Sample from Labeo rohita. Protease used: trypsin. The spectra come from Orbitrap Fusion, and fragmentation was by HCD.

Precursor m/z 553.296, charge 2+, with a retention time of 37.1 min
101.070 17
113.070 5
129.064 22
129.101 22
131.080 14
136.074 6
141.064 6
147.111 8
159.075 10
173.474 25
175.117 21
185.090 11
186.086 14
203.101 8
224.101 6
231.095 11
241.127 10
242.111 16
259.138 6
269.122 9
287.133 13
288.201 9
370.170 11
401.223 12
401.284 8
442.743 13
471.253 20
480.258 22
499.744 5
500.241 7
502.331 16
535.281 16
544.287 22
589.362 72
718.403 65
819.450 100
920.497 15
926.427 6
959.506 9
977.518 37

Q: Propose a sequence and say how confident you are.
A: GAGTTESTLIR (confidence 0.99)

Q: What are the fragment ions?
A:
  175.117 y1
  288.201 y2
  401.284 y3
  502.331 y4
  589.362 y5
  718.403 y6
  819.450 y7
  920.497 y8
  977.518 y9
  129.064 b2
  186.086 b3
  287.133 b4
  401.223 y7-H2O^2+
  959.506 y9-H2O
  480.258 y9-H2O^2+
  269.122 b4-H2O
  370.170 b5-H2O
  101.070 a2
  259.138 a4
  544.287 p-H2O^2+
  131.080 internal GT-CO
  141.064 internal GT-H2O
  159.075 internal GT
  185.090 internal TT-H2O
  203.101 internal TT
  231.095 internal TE

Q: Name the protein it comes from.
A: Annexin (ROHU_024301, A0A498MM94), residues 369 to 379.

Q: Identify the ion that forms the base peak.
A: The identity of the m/z 819.450 peak is y7: the last 7 residues (TESTLIR), charge 1+.

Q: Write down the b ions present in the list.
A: b2, b3 and b4.